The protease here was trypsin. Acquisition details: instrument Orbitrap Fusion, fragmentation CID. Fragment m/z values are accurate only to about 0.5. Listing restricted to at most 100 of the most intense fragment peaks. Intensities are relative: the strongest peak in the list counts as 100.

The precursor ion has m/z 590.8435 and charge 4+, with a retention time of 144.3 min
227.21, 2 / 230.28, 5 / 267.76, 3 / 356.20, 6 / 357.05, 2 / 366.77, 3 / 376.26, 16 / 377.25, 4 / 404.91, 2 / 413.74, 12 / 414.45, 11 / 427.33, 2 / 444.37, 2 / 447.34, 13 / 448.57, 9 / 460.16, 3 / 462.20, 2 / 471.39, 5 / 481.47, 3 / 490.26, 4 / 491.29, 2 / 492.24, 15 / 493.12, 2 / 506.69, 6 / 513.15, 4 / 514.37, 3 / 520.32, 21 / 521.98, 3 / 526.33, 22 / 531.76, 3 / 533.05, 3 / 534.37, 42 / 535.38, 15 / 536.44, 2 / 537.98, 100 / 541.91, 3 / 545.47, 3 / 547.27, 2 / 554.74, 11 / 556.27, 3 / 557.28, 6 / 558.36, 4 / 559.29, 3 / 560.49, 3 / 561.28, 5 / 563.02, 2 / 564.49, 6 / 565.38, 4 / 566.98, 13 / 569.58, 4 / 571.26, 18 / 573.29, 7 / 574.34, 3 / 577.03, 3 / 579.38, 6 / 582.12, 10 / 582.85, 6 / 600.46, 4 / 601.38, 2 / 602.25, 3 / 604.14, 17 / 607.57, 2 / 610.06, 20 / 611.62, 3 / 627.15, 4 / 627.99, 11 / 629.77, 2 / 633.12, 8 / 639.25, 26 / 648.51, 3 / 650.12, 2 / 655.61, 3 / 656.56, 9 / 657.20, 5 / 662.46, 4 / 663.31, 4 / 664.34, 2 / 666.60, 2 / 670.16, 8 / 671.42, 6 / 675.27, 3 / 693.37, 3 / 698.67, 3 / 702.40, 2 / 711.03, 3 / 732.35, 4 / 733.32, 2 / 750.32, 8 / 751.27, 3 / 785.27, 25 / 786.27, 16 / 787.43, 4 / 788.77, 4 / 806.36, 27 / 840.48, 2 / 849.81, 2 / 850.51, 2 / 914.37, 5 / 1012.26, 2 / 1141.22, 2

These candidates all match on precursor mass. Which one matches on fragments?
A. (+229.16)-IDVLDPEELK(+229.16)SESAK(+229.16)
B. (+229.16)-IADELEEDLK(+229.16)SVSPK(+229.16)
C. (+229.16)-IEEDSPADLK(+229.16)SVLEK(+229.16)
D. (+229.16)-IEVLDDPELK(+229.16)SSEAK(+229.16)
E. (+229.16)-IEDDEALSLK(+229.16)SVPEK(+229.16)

(A)

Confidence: 99%
What each peak is: [(376.26, "y(1)"), (447.34, "y(2)"), (534.37, "y(3)"), (750.32, "y(5)"), (526.33, "y(10)^3+"), (557.28, "b(3)"), (571.26, "b(8)^2+"), (806.36, "b(10)^2+"), (537.98, "b(10)^3+"), (732.35, "y(5)-H2O"), (377.25, "y(1) M+1"), (535.38, "y(3) M+1"), (733.32, "y(5)-H2O M+1"), (751.27, "y(5) M+1")]